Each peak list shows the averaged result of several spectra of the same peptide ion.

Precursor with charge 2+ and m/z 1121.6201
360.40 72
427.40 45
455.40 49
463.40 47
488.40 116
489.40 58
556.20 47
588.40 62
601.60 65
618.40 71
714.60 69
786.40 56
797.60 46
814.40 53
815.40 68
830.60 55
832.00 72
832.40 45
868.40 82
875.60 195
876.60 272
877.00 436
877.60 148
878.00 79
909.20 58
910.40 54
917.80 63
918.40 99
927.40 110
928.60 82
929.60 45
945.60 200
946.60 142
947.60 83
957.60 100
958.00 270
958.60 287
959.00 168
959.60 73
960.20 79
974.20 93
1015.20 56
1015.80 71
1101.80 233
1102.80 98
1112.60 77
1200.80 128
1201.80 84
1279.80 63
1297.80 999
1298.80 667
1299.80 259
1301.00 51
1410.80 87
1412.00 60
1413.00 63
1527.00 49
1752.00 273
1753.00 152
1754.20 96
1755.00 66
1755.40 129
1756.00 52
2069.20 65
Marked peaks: 488.40 is y4, 601.60 is y5 +L, 714.60 is y6 +L, 957.60 is y8 +QD, 1101.80 is y10 +GS, 1200.80 is y11 +V, 1297.80 is y12 +P, 1410.80 is y13 +I, 1752.00 is y16 +PED, 876.60 is y16++, 958.00 is y17++ +Y, 588.40 is b5, 832.40 is b7 +ED, 945.60 is b8 +I, 1755.00 is b16, 1279.80 is y12-H2O, 814.40 is b7-H2O, 463.40 is a4, 1112.60 is p-H2O++, 946.60 is b8 M+1, 1102.80 is y10 M+1, 1201.80 is y11 M+1, 1298.80 is y12 M+1, 1412.00 is y13 M+1, 1753.00 is y16 M+1
Proposed peptide: TLLYPEDIPVGSQDLLSLLR (99%)
Elemental formula: C102H168N24O32 | Bond coverage: 11 of 19 | Order not fixed by the main ion series: T1-L3, E6-D7, G11-S12, Q13-D14, S17-R20

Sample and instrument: The biological material was derived from Danio rerio. Fragmentation = CID. Expect fragment mass errors of up to 0.5 m/z.